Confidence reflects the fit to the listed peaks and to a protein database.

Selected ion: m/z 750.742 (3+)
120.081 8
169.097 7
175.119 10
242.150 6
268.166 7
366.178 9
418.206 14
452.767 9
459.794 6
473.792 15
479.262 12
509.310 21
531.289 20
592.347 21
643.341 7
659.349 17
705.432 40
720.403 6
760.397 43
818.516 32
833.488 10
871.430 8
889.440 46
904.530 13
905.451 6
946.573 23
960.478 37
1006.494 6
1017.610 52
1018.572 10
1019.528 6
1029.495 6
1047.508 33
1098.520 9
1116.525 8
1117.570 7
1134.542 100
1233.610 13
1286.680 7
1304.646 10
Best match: LDHLLLLQAVSSAETQLNER
Chance of being right: 99%
Other contenders: none
Modified residues: none; Elemental formula: C97H164N28O33; Monoisotopic mass: 2249.2016 Da; Intensity explained: 83%; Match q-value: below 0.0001; Protein: Transmembrane protein (TGME49_212300, S8G5E3); Protein's organism: Toxoplasma gondii; Precursor neutral mass: 2249.204 Da
Explained peaks: 175.119 -> y1+ | 242.150 -> internal LQ | 366.178 -> b3+ | 418.206 -> y3+ | 473.792 -> b8++ | 479.262 -> b4+ | 509.310 -> b9++ | 531.289 -> y4+ | 592.347 -> b5+ | 659.349 -> y5+ | 705.432 -> b6+ | 760.397 -> y6+ | 818.516 -> b7+ | 871.430 -> y7-H2O+ | 889.440 -> y7+ | 946.573 -> b8+ | 960.478 -> y8+ | 1017.610 -> b9+ | 1029.495 -> y9-H2O+ | 1047.508 -> y9+ | 1116.525 -> y10-H2O+ | 1134.542 -> y10+ | 1233.610 -> y11+ | 1304.646 -> y12+

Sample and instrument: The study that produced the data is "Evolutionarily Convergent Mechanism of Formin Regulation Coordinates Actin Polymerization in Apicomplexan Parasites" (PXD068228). Sample species: Toxoplasma gondii ME49. The sample: strain: ME49; extract: in-gel tryptic digest. Proteins were subjected to digestion with trypsin. Measured on Orbitrap Eclipse.